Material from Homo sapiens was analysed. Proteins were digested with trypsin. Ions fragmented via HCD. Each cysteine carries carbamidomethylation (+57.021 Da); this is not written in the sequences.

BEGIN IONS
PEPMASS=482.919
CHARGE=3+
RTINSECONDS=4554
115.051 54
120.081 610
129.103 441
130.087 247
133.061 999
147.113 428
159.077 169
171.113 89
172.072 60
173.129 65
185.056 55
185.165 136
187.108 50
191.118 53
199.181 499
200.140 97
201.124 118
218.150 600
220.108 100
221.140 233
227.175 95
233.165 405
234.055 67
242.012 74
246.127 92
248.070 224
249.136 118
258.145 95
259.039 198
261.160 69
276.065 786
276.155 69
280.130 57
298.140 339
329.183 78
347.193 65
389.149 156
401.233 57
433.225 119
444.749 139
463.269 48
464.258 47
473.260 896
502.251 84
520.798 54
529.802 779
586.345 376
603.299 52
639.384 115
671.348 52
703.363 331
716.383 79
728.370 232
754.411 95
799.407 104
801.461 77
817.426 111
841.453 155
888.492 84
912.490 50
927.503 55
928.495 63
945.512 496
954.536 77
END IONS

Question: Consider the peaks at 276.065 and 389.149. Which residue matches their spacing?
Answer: The distance between the peaks is 113.084, which fits the residue mass of leucine or isoleucine (L/I), 113.084.

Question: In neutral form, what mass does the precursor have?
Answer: 1445.735 Da. Working: subtract the proton mass 1.00728 from the m/z, then multiply by 3.

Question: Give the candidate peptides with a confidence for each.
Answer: DCLIGSGQRIEAK (confidence 99%)

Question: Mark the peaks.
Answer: 147.113 = y1 +K, 218.150 = y2 +A, 347.193 = y3 +E, 801.461 = y7, 401.233 = y7^2, 888.492 = y8 +S, 444.749 = y8^2, 945.512 = y9 +G, 473.260 = y9^2, 529.802 = y10^2 +I, 586.345 = y11^2 +L, 276.065 = b2 +DC, 389.149 = b3 +L, 129.103 = y1-H2O, 130.087 = y1-NH3, 200.140 = y2-H2O, 201.124 = y2-NH3, 329.183 = y3-H2O, 927.503 = y9-H2O, 464.258 = y9-H2O^2, 520.798 = y10-H2O^2, 248.070 = a2, 171.113 = IG internal, 199.181 = LI-CO internal, 227.175 = LI internal, 258.145 = IGS internal

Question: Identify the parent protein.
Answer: Translation initiation factor eIF2B subunit gamma (EIF2B3, Q9NR50), residues 423 to 435.